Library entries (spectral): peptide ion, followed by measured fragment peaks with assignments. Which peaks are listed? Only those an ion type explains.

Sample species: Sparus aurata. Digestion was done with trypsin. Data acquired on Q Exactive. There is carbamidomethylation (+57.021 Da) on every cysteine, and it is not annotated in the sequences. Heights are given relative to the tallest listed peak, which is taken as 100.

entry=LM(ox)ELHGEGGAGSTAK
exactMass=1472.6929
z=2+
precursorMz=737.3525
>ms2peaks
110.072; 24 H immonium
129.103; 26 y1-H2O
130.087; 18 y1-NH3
147.113; 30 y1
197.129; 16 b2-CH4SO
218.151; 21 y2
251.150; 9 int LH
261.128; 23 b2
277.086; 8 int M(ox)E
319.198; 11 y3
326.172; 18 b3-CH4SO
390.170; 50 b3
463.255; 12 y5
475.257; 8 a4
486.232; 32 y11 2+
503.253; 9 b4
542.773; 11 y12 2+
576.316; 16 b5-CH4SO
598.290; 12 y13-H2O 2+
607.293; 13 y13 2+
612.320; 11 a5
640.313; 17 b5
648.333; 29 y8
648.814; 8 y14-CH4SO 2+
649.318; 10 y14-CH4SO 2+ iso1
680.815; 15 y14 2+
705.356; 96 prec-CH4SO 2+
728.354; 12 prec-H2O 2+
777.373; 16 y9
834.397; 100 y10
953.440; 9 y11-H2O
971.456; 72 y11
1084.541; 14 y12
1213.581; 11 y13
END
Match probability: 0.99